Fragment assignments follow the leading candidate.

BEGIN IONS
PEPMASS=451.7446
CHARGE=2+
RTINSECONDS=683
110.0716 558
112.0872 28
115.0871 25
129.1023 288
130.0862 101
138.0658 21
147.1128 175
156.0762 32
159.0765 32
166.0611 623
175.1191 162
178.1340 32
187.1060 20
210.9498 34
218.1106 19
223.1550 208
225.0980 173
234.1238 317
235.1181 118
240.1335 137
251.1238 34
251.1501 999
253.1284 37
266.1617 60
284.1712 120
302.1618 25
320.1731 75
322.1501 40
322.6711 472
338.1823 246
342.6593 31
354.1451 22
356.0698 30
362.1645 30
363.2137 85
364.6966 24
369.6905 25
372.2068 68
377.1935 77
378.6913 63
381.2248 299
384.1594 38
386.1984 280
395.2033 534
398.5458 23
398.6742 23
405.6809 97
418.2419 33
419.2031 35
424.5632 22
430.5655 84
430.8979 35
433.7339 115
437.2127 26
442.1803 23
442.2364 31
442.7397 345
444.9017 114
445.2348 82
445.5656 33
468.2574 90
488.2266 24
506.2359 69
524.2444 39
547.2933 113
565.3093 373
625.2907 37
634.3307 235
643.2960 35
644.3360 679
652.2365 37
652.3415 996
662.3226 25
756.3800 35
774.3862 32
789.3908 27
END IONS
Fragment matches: 110.07 (H immonium), 129.10 (y1-H2O), 130.09 (y1-NH3), 147.11 (y1), 223.16 (a2), 225.10 (int(HS)), 235.12 (int(PH)), 251.15 (b2), 266.16 (y2-H2O), 284.17 (y2), 320.17 (b3-H2O), 322.15 (int(HSP)), 338.18 (b3), 363.21 (y3-H2O), 369.69 (b7-H2O^2+), 378.69 (b7^2+), 381.22 (y3), 386.20 (y7-H2O^2+), 395.20 (y7^2+), 419.20 (int(PSPH)), 442.74 (precursor-H2O^2+), 468.26 (y4), 547.29 (y5-H2O), 565.31 (y5), 634.33 (y6-H2O), 652.34 (y6), 756.38 (b7)
Peptide candidates:
1. IHSPSPHK: 99%
Mods: none; Chemical formula: C40H63N13O11; Calculated mass: 901.4770 Da; Precursor error: -2.6 ppm; Backbone bonds with an ion: 7 of 7; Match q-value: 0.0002; Protein match: Phagosome assembly factor 1 (Phaf1, Q922R1); Protein positions: 268-275; Organism: Mus musculus; Order not shown by the fragments: none

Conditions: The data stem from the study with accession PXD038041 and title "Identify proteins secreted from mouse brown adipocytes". Taxonomy: Mus musculus. Recorded for this sample: strain: immortalized brown preadipocytes; material: conditioned medium of differentiated brown adipocytes; medium: serum-free medium, 24 h; extract: 3-kDa concentrated secreted proteins, in-gel tryptic digest. The protease used was trypsin. MS/MS acquired on Q Exactive.